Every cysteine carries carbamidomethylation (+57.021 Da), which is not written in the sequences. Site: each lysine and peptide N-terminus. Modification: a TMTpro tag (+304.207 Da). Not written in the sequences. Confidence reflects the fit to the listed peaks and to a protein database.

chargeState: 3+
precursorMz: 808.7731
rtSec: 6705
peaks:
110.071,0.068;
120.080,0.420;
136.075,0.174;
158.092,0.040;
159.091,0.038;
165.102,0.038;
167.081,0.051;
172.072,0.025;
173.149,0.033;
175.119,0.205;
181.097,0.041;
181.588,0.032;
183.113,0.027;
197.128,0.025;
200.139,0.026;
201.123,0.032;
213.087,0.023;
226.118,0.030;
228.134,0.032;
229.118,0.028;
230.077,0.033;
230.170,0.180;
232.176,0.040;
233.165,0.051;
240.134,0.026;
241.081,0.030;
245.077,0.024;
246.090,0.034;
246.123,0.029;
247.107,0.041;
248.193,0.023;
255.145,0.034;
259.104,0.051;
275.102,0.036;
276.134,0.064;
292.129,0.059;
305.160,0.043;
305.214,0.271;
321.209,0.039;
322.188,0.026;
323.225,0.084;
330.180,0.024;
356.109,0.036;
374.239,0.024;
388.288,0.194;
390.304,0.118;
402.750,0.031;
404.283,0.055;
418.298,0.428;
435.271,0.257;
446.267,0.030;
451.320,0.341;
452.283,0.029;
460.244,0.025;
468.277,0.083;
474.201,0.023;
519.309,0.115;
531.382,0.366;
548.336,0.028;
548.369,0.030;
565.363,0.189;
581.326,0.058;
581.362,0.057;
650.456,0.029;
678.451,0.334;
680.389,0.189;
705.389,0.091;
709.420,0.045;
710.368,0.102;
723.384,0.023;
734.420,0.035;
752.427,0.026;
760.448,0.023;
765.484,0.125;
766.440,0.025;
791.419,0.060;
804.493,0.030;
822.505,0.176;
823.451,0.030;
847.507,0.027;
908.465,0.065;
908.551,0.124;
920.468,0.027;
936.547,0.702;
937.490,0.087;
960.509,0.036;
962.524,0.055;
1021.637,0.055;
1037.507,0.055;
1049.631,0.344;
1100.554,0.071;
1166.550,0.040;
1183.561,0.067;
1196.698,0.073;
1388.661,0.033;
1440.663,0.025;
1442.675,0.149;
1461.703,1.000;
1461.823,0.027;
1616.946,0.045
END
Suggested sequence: IIFSGNLFQYQEDNK
Reliability: firm
Modifications: only the fixed ones
Chemical formula: C99[13C]14H172N22[15N]4O32
Theoretical neutral mass: 2423.2982 Da
Explained intensity: 53%
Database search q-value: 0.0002
Stretches of unproven order: Q11-E12
Explained peaks: 120.080 imm(F), 136.075 imm(Y), 172.072 internal GN, 200.139 internal NL-CO, 228.134 internal NL, 230.077 internal DN, 245.077 internal ED, 259.104 internal SGN, 276.134 internal FQ, 292.129 internal QY, 305.214 cleaved tag, 390.304 a1, 418.298 b1, 451.320 y1, 460.244 y5-H2O^2+, 531.382 b2, 548.336 y2-NH3, 565.363 y2, 650.456 a3, 678.451 b3, 680.389 y3, 765.484 b4, 791.419 y4-H2O, 804.493 b5-H2O, 822.505 b5, 908.551 a6, 920.468 y5-NH3, 936.547 b6, 937.490 y5, 1021.637 a7, 1049.631 b7, 1100.554 y6, 1196.698 b8
Further peaks fit a co-eluting peptide: FEELNMDLFR, 2+, precursor 809.42. Ions: 175.119 y1, 322.188 y2, 435.271 y3, 581.326 b2, 710.368 b3, 823.451 b4, 908.465 y7, 1037.507 y8, 1166.550 y9, 1183.561 b7

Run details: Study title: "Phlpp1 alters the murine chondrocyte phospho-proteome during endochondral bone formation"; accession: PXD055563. The origin of the sample is Mus musculus. Protease: trypsin. Instrument: Orbitrap Fusion Lumos.